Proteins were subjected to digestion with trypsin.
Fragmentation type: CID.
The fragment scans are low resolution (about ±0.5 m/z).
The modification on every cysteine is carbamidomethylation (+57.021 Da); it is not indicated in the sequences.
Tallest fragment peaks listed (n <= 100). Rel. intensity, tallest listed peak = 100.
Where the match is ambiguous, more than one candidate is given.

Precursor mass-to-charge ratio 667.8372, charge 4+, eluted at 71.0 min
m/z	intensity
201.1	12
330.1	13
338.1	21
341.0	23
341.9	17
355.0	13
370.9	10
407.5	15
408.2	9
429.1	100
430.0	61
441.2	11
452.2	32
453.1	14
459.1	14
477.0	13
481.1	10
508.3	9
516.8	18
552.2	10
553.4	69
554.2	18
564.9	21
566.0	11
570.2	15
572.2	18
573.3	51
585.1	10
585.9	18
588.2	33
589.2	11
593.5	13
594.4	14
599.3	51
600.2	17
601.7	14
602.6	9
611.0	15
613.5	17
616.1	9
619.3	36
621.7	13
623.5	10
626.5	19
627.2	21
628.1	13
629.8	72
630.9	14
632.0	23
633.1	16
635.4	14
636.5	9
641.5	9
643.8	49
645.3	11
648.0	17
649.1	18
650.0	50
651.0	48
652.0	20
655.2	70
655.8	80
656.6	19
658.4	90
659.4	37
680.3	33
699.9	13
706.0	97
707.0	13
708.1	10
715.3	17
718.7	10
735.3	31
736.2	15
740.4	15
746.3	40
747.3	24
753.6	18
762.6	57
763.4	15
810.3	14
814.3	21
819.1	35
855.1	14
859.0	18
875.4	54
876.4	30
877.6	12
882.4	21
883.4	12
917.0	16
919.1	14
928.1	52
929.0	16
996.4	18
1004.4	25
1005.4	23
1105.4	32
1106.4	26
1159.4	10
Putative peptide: HDGQNYVFALLTGYHDPPAGVQIR (firm, 99%)
Monoisotopic mass: 2667.3194 Da
Share of listed intensity explained: 27%
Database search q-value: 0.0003
Precursor neutral mass: 2667.320 Da
Order not shown by the fragments: H1-N5, F8-A9, G13-H15, D16-P17, P18-A19, G20-R24
Assignments: 572.2: y5, 740.4: y7, 655.8: y12++, 706.0: y13++, 762.6: y14++, 819.1: y15++, 928.1: y17++, 619.3: y17+++, 552.2: b5, 715.3: b6, 814.3: b7, 516.8: b9++, 629.8: b11++, 680.3: b12++, 859.0: b15++, 643.8: b17+++, 573.3: b10++ or b15+++